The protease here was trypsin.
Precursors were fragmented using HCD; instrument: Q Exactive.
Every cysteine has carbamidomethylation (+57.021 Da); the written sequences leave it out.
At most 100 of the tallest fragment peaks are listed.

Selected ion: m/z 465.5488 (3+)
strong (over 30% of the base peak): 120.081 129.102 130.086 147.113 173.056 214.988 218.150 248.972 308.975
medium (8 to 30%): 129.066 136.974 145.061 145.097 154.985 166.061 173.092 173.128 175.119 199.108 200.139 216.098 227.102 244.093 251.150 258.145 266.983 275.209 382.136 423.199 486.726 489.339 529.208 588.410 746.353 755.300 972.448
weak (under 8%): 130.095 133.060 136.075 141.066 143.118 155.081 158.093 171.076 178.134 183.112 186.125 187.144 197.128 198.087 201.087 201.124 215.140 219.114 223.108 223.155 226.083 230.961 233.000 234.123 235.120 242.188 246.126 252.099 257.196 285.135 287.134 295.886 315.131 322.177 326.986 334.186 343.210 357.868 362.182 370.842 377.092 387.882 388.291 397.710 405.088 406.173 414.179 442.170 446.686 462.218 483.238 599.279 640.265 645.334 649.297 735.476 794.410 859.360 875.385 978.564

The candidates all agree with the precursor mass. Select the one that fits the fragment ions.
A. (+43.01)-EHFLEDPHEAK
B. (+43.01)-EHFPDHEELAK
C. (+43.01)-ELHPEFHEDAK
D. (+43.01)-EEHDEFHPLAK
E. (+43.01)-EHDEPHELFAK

C, namely (+43.01)-ELHPEFHEDAK. For the b and y ions, the match counts are 3 for A, 3 for B, 11 for C, 3 for D and 4 for E.

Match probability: 0.85
Ions assigned: y1-H2O at 129.102, imm. F at 120.081, y1 at 147.113, y2 at 218.150, b1 at 173.056, y1-NH3 at 130.086, internal PEFHED at 755.300, a1 at 145.061, y6 at 746.353, y8 at 972.448, y8 2+ at 486.726, b3 at 423.199, internal HED at 382.136, y2-H2O at 200.139, internal FHED at 529.208, a2 at 258.145, y2-NH3 at 201.124, y7 at 875.385, y5 at 599.279, y4 at 462.218, b5 at 649.297, internal EFH at 414.179